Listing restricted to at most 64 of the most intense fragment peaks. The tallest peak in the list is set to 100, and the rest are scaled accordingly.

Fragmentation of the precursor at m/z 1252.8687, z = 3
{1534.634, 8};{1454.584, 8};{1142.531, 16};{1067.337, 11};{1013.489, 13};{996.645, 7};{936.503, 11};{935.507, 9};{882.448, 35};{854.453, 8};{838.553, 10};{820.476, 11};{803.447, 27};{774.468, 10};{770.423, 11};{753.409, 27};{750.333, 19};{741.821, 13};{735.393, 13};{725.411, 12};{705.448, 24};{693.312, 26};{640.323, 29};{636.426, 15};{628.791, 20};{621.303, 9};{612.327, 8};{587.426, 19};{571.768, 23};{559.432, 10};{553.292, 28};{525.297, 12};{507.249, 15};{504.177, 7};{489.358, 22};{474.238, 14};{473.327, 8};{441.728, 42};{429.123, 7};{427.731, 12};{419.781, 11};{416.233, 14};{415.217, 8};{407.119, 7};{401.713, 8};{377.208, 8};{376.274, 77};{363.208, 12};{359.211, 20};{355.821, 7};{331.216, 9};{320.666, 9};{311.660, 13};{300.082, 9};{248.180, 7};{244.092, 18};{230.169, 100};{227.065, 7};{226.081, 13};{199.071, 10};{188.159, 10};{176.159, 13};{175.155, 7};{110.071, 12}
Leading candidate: [+229.1629]-EGHSLEMENENLVENGADS[+79.9663]DEDDN[+0.9840]S[+79.9663]FLK[+229.1629]
Probability: 0.85
PTMs: a TMT 6/10/11-plex tag on the N-terminus, phosphorylation on S19, deamidation on N24, phosphorylation on S25 and a TMT 6/10/11-plex tag on K28
Elemental formula: C143[13C]8H234N36[15N]2O67P2S
Intensity explained: 71%
Protein match: LIM domain and actin-binding protein 1 (LIMA1, Q9UHB6)
Species: Homo sapiens
Measured neutral mass: 3755.584 Da
Peak identities: 376.274: y1 +K[+229.1629], 489.358: y2 +L, 636.426: y3 +F, 359.211: b1 +[+229.1629]-E, 416.233: b2 +G, 553.292: b3 +H, 640.323: b4 +S, 320.666: b4++, 753.409: b5 +L, 377.208: b5++, 882.448: b6 +E, 441.728: b6++, 1013.489: b7 +M, 507.249: b7++, 1142.531: b8 +E, 571.768: b8++, 628.791: b9++ +N, 693.312: b10++ +E, 750.333: b11++ +N, 705.448: y4-H3PO4, 820.476: y5-H3PO4, 935.507: y6-H3PO4, 311.660: b4-H2O++, 735.393: b5-H2O, 741.821: b11-NH3++, 331.216: a1, 525.297: a3, 612.327: a4, 725.411: a5, 854.453: a6, 226.081: internal EN-H2O, 244.092: internal EN, 504.177: internal EMEN, 110.071: immonium H, 230.169: tag ion

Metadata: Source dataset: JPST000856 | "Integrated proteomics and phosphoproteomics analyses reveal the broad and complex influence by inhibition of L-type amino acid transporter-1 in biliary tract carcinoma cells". Organism: Homo sapiens. Conditions of this sample: strain: KKU-213; material: biliary tract cancer cells; extract: IMAC phosphopeptide enrichment. Digestion enzyme: trypsin. The instrument used was Q Exactive.